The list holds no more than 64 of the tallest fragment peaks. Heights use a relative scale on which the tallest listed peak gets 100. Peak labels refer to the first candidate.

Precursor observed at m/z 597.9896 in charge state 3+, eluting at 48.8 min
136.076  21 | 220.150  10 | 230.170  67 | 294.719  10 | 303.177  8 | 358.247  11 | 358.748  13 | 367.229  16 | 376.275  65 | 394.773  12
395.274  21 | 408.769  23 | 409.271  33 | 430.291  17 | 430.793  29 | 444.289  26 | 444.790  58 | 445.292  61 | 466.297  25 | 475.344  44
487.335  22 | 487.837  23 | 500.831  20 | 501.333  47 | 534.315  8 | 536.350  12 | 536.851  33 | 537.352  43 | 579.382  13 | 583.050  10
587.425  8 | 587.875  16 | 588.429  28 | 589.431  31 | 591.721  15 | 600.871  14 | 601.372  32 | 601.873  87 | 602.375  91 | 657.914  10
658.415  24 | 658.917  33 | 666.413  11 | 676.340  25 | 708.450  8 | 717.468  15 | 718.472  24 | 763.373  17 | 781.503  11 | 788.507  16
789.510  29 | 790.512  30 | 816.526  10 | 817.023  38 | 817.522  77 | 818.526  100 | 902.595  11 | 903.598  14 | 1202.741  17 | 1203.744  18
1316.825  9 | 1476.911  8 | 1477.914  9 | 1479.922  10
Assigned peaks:
y2: 303.18
y5: 676.34
y6: 763.37
b1: 367.23
b2: 466.30
b3: 579.38
b4: 666.41
immonium Y: 136.08
intact tag: 230.17
Candidate: (tmt)-HVISYSLSPFEQR
P(correct): 90%
Modifications: a TMT 6/10/11-plex tag on the N-terminus | Formula: C79[13C]4H127N20[15N]O23 | Intensity explained: 12% | Bond coverage: 7 of 12

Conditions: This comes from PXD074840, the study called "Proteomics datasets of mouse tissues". Sample source (organism): Mus musculus. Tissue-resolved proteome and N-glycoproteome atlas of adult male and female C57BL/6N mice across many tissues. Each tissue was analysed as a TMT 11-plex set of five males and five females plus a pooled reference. Conditions of this sample: strain: C57BL/6N; sex: male and female mixed in TMT set. Peptides were produced with trypsin as the protease. Mass spectrometer Orbitrap Exploris 240, fragmentation HCD.